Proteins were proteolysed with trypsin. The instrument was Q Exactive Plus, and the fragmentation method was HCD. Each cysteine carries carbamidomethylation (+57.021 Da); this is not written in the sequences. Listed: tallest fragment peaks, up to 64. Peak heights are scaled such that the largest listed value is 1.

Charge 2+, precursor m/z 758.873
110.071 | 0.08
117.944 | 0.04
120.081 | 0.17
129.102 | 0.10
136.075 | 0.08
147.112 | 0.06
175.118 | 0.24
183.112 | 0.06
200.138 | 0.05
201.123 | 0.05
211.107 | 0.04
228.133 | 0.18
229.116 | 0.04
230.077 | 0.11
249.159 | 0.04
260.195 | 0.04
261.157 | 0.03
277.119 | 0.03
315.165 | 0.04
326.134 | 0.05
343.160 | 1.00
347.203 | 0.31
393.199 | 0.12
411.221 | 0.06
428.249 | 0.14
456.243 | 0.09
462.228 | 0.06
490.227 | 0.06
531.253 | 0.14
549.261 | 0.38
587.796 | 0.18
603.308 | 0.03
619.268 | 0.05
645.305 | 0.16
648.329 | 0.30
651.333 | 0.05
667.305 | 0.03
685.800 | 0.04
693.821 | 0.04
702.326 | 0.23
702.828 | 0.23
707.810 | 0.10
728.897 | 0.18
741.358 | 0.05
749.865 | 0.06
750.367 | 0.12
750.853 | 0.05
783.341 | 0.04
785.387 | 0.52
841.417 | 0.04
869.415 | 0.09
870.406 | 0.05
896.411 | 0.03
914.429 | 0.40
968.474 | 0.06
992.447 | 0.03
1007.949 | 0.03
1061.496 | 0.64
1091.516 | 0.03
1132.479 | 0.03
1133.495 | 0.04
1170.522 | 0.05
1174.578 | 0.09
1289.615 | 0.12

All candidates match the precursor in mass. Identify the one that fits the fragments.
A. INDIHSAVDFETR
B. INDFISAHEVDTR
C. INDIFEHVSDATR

Answer: C, INDIFEHVSDATR. Matched b and y ions by option: 12 for A, 11 for B and 22 for C.

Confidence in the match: very high
Explained peaks: 175.118 (y1), 347.203 (y3), 462.228 (y4), 549.261 (y5), 648.329 (y6), 785.387 (y7), 393.199 (y7^2), 914.429 (y8), 1061.496 (y9), 531.253 (y9^2), 1174.578 (y10), 587.796 (y10^2), 1289.615 (y11), 645.305 (y11^2), 702.326 (y12^2), 228.133 (b2), 343.160 (b3), 456.243 (b4), 603.308 (b5), 869.415 (b7), 968.474 (b8), 1170.522 (b10), 896.411 (y8-H2O), 693.821 (y12-NH3^2), 211.107 (b2-NH3), 326.134 (b3-NH3), 200.138 (a2), 315.165 (a3), 428.249 (a4), 841.417 (a7), 749.865 (parent-H2O^2), 750.367 (parent-NH3^2), 201.123 (int. DI-CO), 229.116 (int. DI), 230.077 (int. ND), 261.157 (int. IF), 277.119 (int. FE), 490.227 (int. NDIF), 110.071 (imm(H)), 120.081 (imm(F)), 702.828 (y12^2+i)